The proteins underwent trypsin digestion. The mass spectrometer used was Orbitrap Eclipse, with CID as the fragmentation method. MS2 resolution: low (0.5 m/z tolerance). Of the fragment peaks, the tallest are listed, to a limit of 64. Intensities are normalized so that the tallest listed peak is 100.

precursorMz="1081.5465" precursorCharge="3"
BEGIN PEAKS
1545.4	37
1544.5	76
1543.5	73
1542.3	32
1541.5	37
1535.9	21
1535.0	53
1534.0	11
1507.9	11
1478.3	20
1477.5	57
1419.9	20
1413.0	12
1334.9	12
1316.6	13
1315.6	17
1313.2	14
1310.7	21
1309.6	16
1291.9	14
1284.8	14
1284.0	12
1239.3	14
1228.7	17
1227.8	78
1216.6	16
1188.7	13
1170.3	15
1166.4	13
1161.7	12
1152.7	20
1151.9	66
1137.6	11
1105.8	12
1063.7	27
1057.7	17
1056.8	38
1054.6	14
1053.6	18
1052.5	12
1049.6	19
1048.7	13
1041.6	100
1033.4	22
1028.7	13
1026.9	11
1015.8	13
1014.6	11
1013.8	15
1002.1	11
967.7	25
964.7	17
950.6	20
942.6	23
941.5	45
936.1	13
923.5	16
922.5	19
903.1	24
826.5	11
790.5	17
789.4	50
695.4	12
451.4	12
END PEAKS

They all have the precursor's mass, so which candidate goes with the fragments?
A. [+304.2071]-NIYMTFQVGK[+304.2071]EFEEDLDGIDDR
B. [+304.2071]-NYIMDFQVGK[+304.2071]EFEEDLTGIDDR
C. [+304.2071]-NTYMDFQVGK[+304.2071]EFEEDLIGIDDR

Select B ([+304.2071]-NYIMDFQVGK[+304.2071]EFEEDLTGIDDR). Count of matched b and y ions: 8 for A, 23 for B and 6 for C.

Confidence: almost certain, 99%
Peak annotations:
789.4: y(7)
1033.4: y(9)
1309.6: y(11)
936.1: y(13)^2
964.7: y(14)^2
1151.9: y(17)^2
1413.0: y(21)^2
695.4: b(3)
826.5: b(4)
941.5: b(5)
1216.6: b(7)
1315.6: b(8)
903.1: b(10)^2
967.7: b(11)^2
1105.8: b(13)^2
1170.3: b(14)^2
1227.8: b(15)^2
1334.9: b(17)^2
1419.9: b(19)^2
1477.5: b(20)^2
1535.0: b(21)^2
790.5: y(7) iso1
942.6: b(5) iso1
1316.6: b(8) iso1